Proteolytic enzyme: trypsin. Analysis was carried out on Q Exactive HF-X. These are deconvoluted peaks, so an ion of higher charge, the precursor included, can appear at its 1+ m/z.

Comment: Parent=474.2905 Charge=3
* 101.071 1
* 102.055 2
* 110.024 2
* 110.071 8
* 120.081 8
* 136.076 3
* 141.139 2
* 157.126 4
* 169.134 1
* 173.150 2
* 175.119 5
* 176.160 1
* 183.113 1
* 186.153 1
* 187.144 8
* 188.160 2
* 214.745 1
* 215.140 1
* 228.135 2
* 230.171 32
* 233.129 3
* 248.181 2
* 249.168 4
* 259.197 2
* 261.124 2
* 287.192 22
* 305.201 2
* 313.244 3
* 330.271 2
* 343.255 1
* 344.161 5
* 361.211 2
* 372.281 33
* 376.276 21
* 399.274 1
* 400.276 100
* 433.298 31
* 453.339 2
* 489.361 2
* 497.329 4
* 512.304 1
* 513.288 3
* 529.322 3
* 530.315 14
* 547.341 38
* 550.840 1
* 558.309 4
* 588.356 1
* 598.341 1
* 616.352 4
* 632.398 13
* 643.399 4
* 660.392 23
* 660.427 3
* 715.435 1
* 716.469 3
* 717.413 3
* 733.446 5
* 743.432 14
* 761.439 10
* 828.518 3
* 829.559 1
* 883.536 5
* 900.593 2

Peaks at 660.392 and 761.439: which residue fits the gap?
Difference 101.047, in line with threonine (T) (residue mass 101.048).

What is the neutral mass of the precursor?
Multiplying (m/z − 1.00728) by 3 gives a neutral mass of 1419.850 Da.

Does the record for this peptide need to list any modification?
Yes, the peptide has a TMT 6/10/11-plex tag on the N-terminus and a TMT 6/10/11-plex tag on K9.

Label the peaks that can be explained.
136.076	imm Y
187.144	internal TL-CO
215.140	internal TL
228.135	internal LN
230.171	intact tag
233.129	internal PY-CO
259.197	a_1
261.124	internal PY
287.192	b_1
372.281	a_2
376.276	y_1
400.276	b_2
433.298	y_2
497.329	b_3
530.315	y_3-NH3
547.341	y_3
632.398	a_4
643.399	y_4-NH3
660.392	b_4
660.427	y_4
733.446	a_5
743.432	b_5-H2O
761.439	b_5

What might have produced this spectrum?
(tmt)-GIPYTLNGK(tmt), 99%

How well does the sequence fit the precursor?
The deviation from the calculated m/z of 474.2903 is +0.4 ppm.

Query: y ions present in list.
y1, y2, y3 and y4.

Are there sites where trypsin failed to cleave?
No.